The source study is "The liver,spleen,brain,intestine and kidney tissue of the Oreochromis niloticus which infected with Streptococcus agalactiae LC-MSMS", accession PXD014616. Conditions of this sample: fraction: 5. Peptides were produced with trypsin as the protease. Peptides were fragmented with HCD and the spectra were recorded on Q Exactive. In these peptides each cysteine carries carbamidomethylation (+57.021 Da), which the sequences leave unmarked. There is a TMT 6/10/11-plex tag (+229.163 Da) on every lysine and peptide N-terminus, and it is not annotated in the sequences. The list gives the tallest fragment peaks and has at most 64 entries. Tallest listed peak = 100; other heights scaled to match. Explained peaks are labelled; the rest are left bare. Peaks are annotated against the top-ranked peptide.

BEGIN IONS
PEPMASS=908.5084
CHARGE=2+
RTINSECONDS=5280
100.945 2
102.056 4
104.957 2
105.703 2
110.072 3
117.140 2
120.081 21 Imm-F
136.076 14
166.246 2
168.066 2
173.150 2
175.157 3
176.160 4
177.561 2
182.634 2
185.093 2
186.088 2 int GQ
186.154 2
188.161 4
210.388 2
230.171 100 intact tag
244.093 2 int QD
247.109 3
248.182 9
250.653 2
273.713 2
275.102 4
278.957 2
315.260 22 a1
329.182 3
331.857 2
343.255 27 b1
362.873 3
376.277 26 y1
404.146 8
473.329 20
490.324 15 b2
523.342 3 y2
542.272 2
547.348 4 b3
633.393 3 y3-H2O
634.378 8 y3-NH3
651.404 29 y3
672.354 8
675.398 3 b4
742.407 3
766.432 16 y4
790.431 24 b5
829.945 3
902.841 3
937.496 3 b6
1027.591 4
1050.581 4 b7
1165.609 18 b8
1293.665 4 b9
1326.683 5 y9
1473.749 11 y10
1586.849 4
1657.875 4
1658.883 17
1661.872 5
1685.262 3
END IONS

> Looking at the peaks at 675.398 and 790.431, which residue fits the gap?
The two peaks differ by 115.033; this matches aspartate (D), residue mass 115.027.

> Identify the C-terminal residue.
The residue is lysine (K).

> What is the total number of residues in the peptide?
Number of residues: 11.

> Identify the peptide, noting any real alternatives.
IFGQDFIDQFK, 99%

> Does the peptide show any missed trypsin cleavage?
Count: 0.

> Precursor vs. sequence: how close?
The computed m/z is 908.5059; the error is therefore +2.7 ppm.

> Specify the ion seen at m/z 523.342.
m/z 523.342 is y2: the last 2 residues (FK), charge 1+.